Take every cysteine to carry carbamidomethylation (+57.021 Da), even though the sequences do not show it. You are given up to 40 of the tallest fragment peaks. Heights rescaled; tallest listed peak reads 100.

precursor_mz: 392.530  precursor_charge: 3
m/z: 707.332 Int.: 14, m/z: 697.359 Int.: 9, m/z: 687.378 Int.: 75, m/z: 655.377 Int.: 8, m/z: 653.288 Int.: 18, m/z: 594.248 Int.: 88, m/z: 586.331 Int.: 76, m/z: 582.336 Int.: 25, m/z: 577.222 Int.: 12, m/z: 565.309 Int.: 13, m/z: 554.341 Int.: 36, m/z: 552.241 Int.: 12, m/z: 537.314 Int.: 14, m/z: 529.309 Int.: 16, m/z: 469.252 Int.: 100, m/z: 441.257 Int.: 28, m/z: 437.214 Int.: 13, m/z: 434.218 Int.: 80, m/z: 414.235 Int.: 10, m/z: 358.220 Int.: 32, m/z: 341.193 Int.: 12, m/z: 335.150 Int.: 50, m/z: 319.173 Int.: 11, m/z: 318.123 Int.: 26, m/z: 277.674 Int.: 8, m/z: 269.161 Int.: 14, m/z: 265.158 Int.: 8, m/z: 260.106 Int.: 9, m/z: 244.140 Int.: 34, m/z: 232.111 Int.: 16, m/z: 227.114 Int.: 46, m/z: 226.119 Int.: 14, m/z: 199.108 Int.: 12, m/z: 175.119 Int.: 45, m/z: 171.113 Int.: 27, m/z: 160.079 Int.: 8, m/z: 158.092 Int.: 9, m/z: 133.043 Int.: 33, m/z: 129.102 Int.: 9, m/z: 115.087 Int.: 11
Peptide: SRPQLCVCR
Posterior probability: 99%
Molecular formula: C46H82N18O14S2; Matched intensity: 64%; Cleavages seen: 7 of 8; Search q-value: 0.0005; Protein match: Latent-transforming growth factor beta-binding protein 2 (LTBP2, Q14767); Location: 202-210; Order taken from the database: S1-R2
Peak labels:
* 175.119 = y1
* 335.150 = y2
* 434.218 = y3
* 594.248 = y4
* 707.332 = y5
* 244.140 = b2
* 341.193 = b3
* 469.252 = b4
* 582.336 = b5
* 158.092 = y1-NH3
* 318.123 = y2-NH3
* 577.222 = y4-NH3
* 227.114 = b2-NH3
* 565.309 = b5-NH3
* 441.257 = a4
* 554.341 = a5
* 226.119 = int PQ
* 232.111 = int CV-CO
* 260.106 = int CV
* 133.043 = C(cam) immonium

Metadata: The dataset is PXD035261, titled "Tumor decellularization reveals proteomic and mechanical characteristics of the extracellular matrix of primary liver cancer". Species: Homo sapiens. The peptides come from proteins digested with trypsin. Which instrument and fragmentation? Orbitrap Fusion Lumos and HCD.